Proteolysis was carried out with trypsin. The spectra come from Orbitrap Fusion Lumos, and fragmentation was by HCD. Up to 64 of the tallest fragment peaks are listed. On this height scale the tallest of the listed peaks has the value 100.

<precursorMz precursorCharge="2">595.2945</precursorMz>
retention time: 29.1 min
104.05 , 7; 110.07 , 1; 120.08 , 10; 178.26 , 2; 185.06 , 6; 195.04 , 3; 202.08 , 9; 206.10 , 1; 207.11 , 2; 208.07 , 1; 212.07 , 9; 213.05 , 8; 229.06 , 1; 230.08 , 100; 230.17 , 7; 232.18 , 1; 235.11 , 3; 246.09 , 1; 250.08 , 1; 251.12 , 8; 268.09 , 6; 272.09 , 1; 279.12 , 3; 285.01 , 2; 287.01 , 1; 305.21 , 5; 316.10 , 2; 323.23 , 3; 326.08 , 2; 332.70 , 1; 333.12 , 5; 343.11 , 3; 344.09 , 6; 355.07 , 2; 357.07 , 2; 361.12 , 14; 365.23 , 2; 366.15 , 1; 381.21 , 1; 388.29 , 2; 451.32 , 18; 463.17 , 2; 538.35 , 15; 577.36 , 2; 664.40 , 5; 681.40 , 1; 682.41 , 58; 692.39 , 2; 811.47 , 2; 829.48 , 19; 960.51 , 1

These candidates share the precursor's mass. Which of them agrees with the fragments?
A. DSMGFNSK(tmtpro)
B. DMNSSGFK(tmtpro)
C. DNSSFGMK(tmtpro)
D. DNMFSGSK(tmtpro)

Candidate D: DNMFSGSK(tmtpro). For the b and y ions, the match counts are 2 for A, 3 for B, 3 for C and 7 for D.

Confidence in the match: firm, 99%
Peaks accounted for: 104.05 [M immonium], 120.08 [F immonium], 202.08 [a2], 207.11 [internal-FS-CO], 212.07 [b2-H2O], 213.05 [b2-NH3], 230.08 [b2], 235.11 [internal-FS], 246.09 [internal-NM], 251.12 [internal-MF-CO], 279.12 [internal-MF], 305.21 [intact tag], 332.70 [y4-H2O^2], 333.12 [a3], 343.11 [b3-H2O], 344.09 [b3-NH3], 361.12 [b3], 366.15 [internal-MFS], 451.32 [y1], 538.35 [y2], 577.36 [y3-H2O], 664.40 [y4-H2O], 682.41 [y4], 811.47 [y5-H2O], 829.48 [y5], 960.51 [y6]